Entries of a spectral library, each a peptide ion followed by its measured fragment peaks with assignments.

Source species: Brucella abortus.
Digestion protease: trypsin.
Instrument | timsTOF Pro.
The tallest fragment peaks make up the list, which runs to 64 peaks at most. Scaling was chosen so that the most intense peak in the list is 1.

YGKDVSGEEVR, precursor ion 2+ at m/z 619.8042
-----
1238.601 <1.00> "parent"
676.331 <0.20> "y6"
890.421 <0.12> "y8"
593.269 <0.07>
563.280 <0.07> "b5"
544.309 <0.06>
566.290 <0.06>
621.763 <0.05>
544.268 <0.05>
556.770 <0.05>
369.193 <0.04>
455.108 <0.04>
536.266 <0.04>
327.142 <0.04>
386.201 <0.04> "y3-NH3"
446.200 <0.04> "b4-H2O"
538.274 <0.04> "y10++"
837.389 <0.03>
914.471 <0.03>
745.319 <0.03>
775.398 <0.03> "y7"
778.435 <0.03>
353.127 <0.03>
590.303 <0.03>
612.288 <0.03>
782.275 <0.02>
1018.510 <0.02> "y9"
611.293 <0.02> "parent-NH3++"
622.929 <0.02>
-----
Estimated confidence: 99%

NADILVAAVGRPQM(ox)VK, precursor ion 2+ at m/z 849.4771
-----
1697.940 <1.00> "parent"
414.198 <0.22> "b4"
1633.942 <0.22>
527.282 <0.09> "b5"
699.420 <0.09> "y13++"
626.365 <0.08>
626.350 <0.08> "b6"
851.476 <0.06>
831.453 <0.05> "y7"
1073.595 <0.05> "y10 M+1"
1072.585 <0.05> "y10"
301.118 <0.05> "b3"
584.305 <0.04>
618.325 <0.04> "y5"
397.176 <0.04> "b4-NH3"
514.310 <0.04>
537.304 <0.04>
1002.554 <0.04>
513.262 <0.03>
373.156 <0.03> "internal PQM(ox)"
697.380 <0.03> "b7"
468.245 <0.03>
643.389 <0.03>
413.232 <0.03>
529.296 <0.03>
667.424 <0.03>
242.078 <0.03>
669.349 <0.03>
1107.650 <0.03>
1008.593 <0.03> "y10-CH4SO"
757.433 <0.02>
931.545 <0.02>
860.667 <0.02>
697.401 <0.02>
513.276 <0.02>
687.351 <0.02>
1080.625 <0.02> "b11"
1001.545 <0.02> "y9"
581.326 <0.02>
643.871 <0.02>
1001.575 <0.02>
214.121 <0.02>
472.242 <0.02>
736.487 <0.02>
932.521 <0.02>
711.434 <0.02>
841.982 <0.02>
880.500 <0.02>
383.148 <0.02>
868.498 <0.02>
1009.615 <0.02>
774.420 <0.02> "y6"
828.422 <0.02>
981.545 <0.02>
926.506 <0.01>
814.439 <0.01> "y7-NH3"
826.582 <0.01>
1005.317 <0.01>
-----
Estimated confidence: 99%

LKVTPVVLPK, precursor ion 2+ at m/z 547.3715
-----
852.553 <1.00> "y8"
753.487 <0.65> "y7"
652.442 <0.50> "y6"
369.254 <0.39> "b7++"
609.403 <0.34>
737.488 <0.28> "b7"
424.288 <0.28> "b4-H2O"
296.199 <0.26> "internal PVV"
490.830 <0.25> "y9++"
397.243 <0.22> "internal VTPV"
652.462 <0.21>
312.096 <0.18>
357.253 <0.18> "y3"
379.231 <0.17>
592.389 <0.16>
468.322 <0.16>
310.214 <0.14> "internal VLP"
853.523 <0.13>
624.408 <0.13>
244.167 <0.13> "y2"
389.220 <0.13>
447.318 <0.13>
582.400 <0.12>
228.145 <0.12>
753.525 <0.12>
808.525 <0.11>
833.562 <0.11> "b8-NH3"
357.212 <0.11>
410.272 <0.11>
538.869 <0.11>
638.430 <0.11> "b6"
456.318 <0.11> "y4"
482.319 <0.10> "y9-NH3++"
448.732 <0.10>
496.306 <0.09>
524.295 <0.09>
709.497 <0.09> "a7"
739.451 <0.09>
662.467 <0.09>
330.214 <0.09>
835.548 <0.09>
753.455 <0.08>
266.195 <0.07>
850.578 <0.07> "b8"
507.341 <0.07>
564.302 <0.07>
693.472 <0.06>
981.669 <0.06>
581.403 <0.06>
853.435 <0.06>
539.380 <0.06>
832.566 <0.05> "b8-H2O"
711.502 <0.03>
592.409 <0.03>
-----
Estimated confidence: 99%

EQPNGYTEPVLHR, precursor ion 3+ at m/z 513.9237
-----
621.382 <1.00> "y5"
750.430 <0.30> "y6"
1282.664 <0.27> "y11"
524.336 <0.23> "y4"
387.164 <0.20>
425.249 <0.18>
312.176 <0.17> "y2"
425.267 <0.16> "y3"
593.303 <0.14> "y10++"
851.485 <0.13> "y7"
428.554 <0.13>
428.229 <0.12>
622.369 <0.12>
621.407 <0.11>
1014.544 <0.10> "y8"
632.827 <0.10> "y11-H2O++"
269.124 <0.09> "internal PNG"
644.266 <0.09>
1071.541 <0.08> "y9"
604.362 <0.08> "y5-NH3"
851.452 <0.07>
423.558 <0.07>
662.282 <0.07> "internal PNGYTE"
295.088 <0.07>
311.188 <0.07>
1072.563 <0.06>
465.178 <0.06>
405.124 <0.06>
310.210 <0.06>
367.215 <0.06>
476.660 <0.05>
548.196 <0.05>
566.776 <0.05>
608.252 <0.05>
624.325 <0.05>
457.503 <0.05>
634.822 <0.05>
424.673 <0.05>
507.969 <0.05>
510.256 <0.05>
340.625 <0.05>
331.158 <0.05>
375.718 <0.05> "y6++"
809.273 <0.04>
373.122 <0.04>
524.318 <0.04>
532.770 <0.04>
593.824 <0.04>
290.117 <0.04>
624.800 <0.04>
658.337 <0.04>
415.162 <0.04>
573.247 <0.04>
451.190 <0.04> "b4-H2O"
602.811 <0.04>
654.247 <0.04>
666.328 <0.04>
873.391 <0.04>
251.155 <0.04>
360.118 <0.04>
639.211 <0.04>
1080.531 <0.04>
378.655 <0.04>
560.247 <0.04>
-----
Estimated confidence: 99%

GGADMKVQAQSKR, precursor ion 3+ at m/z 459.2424
-----
717.400 <1.00> "y6"
595.825 <0.87> "y10++"
816.467 <0.81> "y7"
472.800 <0.74>
589.343 <0.74> "y5"
539.311 <0.49>
945.571 <0.48>
944.557 <0.47> "y8"
390.253 <0.44> "y3"
631.337 <0.37> "y11++"
497.753 <0.34>
548.302 <0.31>
700.390 <0.30>
533.735 <0.29>
543.208 <0.27>
501.275 <0.27> "y4-NH3"
352.202 <0.27>
530.298 <0.27>
826.445 <0.27>
359.208 <0.26> "y6++"
632.323 <0.26>
415.888 <0.26>
498.707 <0.25>
587.812 <0.23>
470.234 <0.22>
602.752 <0.22>
538.807 <0.22>
660.850 <0.22>
584.289 <0.22>
521.282 <0.21>
596.297 <0.21>
350.199 <0.20> "y6-H2O++"
528.181 <0.20>
397.546 <0.20> "y10+++"
562.243 <0.20>
882.329 <0.20>
837.256 <0.19>
464.773 <0.18>
527.334 <0.18>
539.785 <0.18>
342.199 <0.18>
602.301 <0.18>
665.356 <0.18>
375.171 <0.17> "internal DMK"
656.307 <0.17>
423.167 <0.16>
530.316 <0.16>
784.424 <0.16>
555.336 <0.16>
480.221 <0.16>
799.460 <0.15>
783.404 <0.15>
628.315 <0.14>
704.444 <0.14>
390.320 <0.14>
375.196 <0.13>
544.283 <0.12>
763.424 <0.12>
545.273 <0.12>
615.289 <0.12>
394.203 <0.11>
587.309 <0.11> "y10-NH3++"
731.364 <0.11>
307.697 <0.10>
-----
Estimated confidence: 99%